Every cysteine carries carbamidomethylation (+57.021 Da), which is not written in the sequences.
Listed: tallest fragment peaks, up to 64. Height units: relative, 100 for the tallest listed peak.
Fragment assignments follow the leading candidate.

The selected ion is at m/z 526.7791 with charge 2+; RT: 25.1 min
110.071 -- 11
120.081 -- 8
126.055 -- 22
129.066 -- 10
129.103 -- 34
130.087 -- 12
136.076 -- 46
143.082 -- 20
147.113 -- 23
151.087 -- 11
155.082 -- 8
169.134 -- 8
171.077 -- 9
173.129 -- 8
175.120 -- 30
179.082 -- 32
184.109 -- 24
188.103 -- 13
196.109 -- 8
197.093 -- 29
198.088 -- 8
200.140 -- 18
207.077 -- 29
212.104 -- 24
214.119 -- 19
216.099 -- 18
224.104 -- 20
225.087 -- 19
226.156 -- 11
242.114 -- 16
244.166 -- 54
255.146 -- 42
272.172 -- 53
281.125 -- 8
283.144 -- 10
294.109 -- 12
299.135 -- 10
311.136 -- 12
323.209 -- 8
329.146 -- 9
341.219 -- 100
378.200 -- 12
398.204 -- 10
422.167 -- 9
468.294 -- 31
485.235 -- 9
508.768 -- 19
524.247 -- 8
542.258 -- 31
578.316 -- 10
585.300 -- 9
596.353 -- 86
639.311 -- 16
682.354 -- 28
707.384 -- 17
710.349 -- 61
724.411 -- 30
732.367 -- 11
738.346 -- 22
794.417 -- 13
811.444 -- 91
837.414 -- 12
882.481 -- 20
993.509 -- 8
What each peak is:
175.120 → y1 +R
272.172 → y2 +P
468.294 → y4 +PV
596.353 → y6 +AG
724.411 → y7 +Q
811.444 → y8 +S
882.481 → y9 +A
171.077 → b1 +(ac)-Q
242.114 → b2 +A
329.146 → b3 +S
255.146 → y2-NH3
707.384 → y7-NH3
794.417 → y8-NH3
224.104 → b2-H2O
225.087 → b2-NH3
311.136 → b3-H2O
143.082 → a1
214.119 → a2
Sequences that fit:
- (ac)-QASQAGPVPR [0.99]
Precursor error: +2.5 ppm | Backbone bonds with an ion: 7 of 9 | Species: Homo sapiens

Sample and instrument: Species of origin: Homo sapiens. The sample: clinical group: histologically normal; time: adult; material: frontal cortex; extract: SDS-PAGE gel protein fractionation; method: gel fractionation, LTQ Orbitrap Elite; fraction: 10. Enzyme: trypsin. The fragmentation method was HCD.